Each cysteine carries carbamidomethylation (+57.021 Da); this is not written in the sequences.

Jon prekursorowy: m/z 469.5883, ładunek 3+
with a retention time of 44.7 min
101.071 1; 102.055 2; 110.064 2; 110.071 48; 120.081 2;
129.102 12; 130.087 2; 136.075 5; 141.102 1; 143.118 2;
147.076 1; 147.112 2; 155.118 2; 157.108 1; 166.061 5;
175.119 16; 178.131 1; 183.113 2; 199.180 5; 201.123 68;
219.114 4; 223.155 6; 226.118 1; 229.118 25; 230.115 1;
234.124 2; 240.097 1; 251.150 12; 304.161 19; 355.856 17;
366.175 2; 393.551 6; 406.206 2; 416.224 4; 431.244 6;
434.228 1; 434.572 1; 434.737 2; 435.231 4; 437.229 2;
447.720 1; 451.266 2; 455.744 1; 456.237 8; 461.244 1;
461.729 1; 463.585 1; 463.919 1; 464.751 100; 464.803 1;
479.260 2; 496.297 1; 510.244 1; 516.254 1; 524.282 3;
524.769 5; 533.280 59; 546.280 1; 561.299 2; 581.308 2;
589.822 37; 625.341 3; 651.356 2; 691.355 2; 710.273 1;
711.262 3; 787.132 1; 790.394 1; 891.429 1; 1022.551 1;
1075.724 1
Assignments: 175.12: y1, 304.16: y2, 561.30: y4, 416.22: y6^2, 464.75: y7^2, 533.28: y8^2, 355.86: y8^3, 589.82: y9^2, 393.55: y9^3, 431.24: y10^3, 229.12: b2, 479.26: b4, 157.11: y1-H2O, 455.74: y7-H2O^2, 456.24: y7-NH3^2, 524.77: y8-NH3^2, 581.31: y9-NH3^2, 201.12: a2, 451.27: a4, 463.59: p-H2O^3, 223.16: LH-CO internal, 251.15: LH internal, 496.30: PNRK internal, 625.34: PNRKE internal, 102.06: E immonium, 110.07: H immonium, 463.92: p-H2O^3 13C
Top candidate: DLLHPNRKEER, probability 99%
PTMs: none; Formula: C59H99N21O19; Calculated monoisotopic mass: 1405.7426 Da; Precursor mass error: +0.3 ppm; Explained intensity: 83%; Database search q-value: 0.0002; From protein: 40S ribosomal protein S27 (TRIADDRAFT_37472, B3RU20); Neutral mass: 1405.743 Da; Residues the ladder does not order: N6-R7, K8-E9

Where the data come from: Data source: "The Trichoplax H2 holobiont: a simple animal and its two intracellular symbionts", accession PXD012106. The origin of the sample is Trichoplax sp. H2. Digest: trypsin. The measurements used Q Exactive as the mass spectrometer and HCD for fragmentation.